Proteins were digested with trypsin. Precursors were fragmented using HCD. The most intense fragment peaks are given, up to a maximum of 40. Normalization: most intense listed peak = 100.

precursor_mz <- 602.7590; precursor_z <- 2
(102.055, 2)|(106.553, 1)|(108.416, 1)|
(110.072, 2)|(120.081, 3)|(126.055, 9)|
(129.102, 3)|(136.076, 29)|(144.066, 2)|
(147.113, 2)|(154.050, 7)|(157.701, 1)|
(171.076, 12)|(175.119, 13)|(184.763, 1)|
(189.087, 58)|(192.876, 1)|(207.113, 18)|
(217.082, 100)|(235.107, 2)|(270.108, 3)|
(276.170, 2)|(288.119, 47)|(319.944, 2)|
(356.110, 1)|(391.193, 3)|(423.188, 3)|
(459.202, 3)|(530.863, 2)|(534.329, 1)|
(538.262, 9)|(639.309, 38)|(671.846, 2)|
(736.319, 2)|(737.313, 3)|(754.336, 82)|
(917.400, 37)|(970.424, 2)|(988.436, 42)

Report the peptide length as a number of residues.
It contains 10 residues.

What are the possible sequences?
SEAYN(deam)TFSER [confident]

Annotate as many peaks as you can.
175.119 y1; 391.193 y3; 538.262 y4; 639.309 y5; 754.336 y6; 917.400 y7; 459.202 y7^2+; 988.436 y8; 217.082 b2; 288.119 b3; 736.319 y6-H2O; 737.313 y6-NH3; 970.424 y8-H2O; 270.108 b3-H2O; 189.087 a2; 207.113 internal-AY-CO; 235.107 internal-AY; 102.055 E immonium; 120.081 F immonium; 136.076 Y immonium